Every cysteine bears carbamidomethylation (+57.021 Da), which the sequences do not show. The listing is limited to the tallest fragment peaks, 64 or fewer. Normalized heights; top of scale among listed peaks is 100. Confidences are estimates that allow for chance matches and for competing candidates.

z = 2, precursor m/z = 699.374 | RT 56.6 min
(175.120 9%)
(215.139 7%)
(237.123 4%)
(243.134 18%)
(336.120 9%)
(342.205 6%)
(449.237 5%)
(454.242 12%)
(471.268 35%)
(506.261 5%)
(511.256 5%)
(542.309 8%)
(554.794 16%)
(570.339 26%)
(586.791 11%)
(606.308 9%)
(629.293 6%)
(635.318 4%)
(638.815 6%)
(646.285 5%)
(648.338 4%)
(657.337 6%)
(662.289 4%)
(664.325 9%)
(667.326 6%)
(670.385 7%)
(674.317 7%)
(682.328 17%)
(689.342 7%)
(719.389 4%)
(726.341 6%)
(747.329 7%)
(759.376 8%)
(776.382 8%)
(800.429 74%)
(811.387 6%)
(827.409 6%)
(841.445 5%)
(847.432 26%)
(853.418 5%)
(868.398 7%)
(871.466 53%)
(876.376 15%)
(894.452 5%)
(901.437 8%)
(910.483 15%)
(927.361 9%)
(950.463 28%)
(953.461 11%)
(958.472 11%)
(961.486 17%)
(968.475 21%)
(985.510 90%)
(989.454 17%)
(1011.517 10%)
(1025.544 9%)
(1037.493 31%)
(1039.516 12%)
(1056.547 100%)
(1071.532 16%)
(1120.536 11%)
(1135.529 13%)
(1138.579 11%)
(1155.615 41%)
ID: LEVANATEVPQAR
Conf.: confident, 99%
Not ruled out: n/a
Theoretical neutral mass: 1396.7310 Da; Backbone bonds with an ion: 8 of 12; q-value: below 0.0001; Source protein: Kelch motif domain-containing protein (BN1205_026110, B9Q5X3); Species: Toxoplasma gondii; Neutral mass: 1396.733 Da; Residues whose order the peaks leave open: L1-E2, T7-E8, P10-A12
Peak annotations: 175.12 (y(1)+), 471.27 (y(4)+), 570.34 (y(5)+), 800.43 (y(7)+), 871.47 (y(8)+), 985.51 (y(9)+), 1056.55 (y(10)+), 1155.62 (y(11)+), 243.13 (b(2)+), 342.21 (b(3)+), 454.24 (y(4)-NH3+), 968.48 (y(9)-NH3+), 1039.52 (y(10)-NH3+), 1138.58 (y(11)-NH3+), 811.39 (b(8)-NH3+), 215.14 (a(2)+)
Likely also present: GYDVIAQAQSGTGK [z=2] - 336.12 (b(3)+), 449.24 (y(5)+), 648.34 (y(7)+), 847.43 (y(9)+)

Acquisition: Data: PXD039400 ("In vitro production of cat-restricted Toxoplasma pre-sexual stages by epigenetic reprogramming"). The study's record names Homo sapiens and Toxoplasma gondii RH. Recorded for this sample: strain: RH AP2XII-1 mAID / AP2XI-2 mAID; material: infected human foreskin fibroblast cells; genotype: AP2XII-1 and AP2XI-2 conditional double knockdown (auxin-inducible degron); treatment: indole-3-acetic acid (AP2 depletion); time: 48 h; medium: DMEM with 10% fetal bovine serum. Enzyme: trypsin. Spectra were acquired on Q Exactive HF.